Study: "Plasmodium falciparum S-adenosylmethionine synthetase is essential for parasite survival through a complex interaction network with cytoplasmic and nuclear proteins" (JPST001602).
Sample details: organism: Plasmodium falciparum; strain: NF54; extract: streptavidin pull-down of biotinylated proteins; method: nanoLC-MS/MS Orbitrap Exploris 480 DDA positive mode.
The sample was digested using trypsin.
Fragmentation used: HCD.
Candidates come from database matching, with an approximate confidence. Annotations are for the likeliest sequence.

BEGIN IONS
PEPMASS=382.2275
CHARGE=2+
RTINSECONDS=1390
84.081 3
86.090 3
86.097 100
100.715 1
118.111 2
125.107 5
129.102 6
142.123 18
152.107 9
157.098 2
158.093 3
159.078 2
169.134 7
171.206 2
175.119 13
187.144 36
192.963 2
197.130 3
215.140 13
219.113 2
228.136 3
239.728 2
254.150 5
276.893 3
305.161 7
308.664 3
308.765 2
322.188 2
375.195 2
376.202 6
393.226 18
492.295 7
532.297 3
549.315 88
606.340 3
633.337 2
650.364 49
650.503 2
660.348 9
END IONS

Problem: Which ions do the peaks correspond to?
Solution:
86.097: imm(L/I)
129.102: internal-GV-CO
157.098: internal-GV
158.093: y1-NH3
159.078: internal-TG
175.119: y1
187.144: a2
197.130: b2-H2O
215.140: b2
219.113: internal-AF
228.136: internal-GVA
254.150: b3-H2O
305.161: y2-NH3
322.188: y2
376.202: y3-NH3
393.226: y3
492.295: y4
549.315: y5
633.337: y6-NH3
650.364: y6

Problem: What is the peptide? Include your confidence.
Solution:
- LTGVAFR - firm

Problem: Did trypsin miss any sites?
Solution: Missed sites: 0.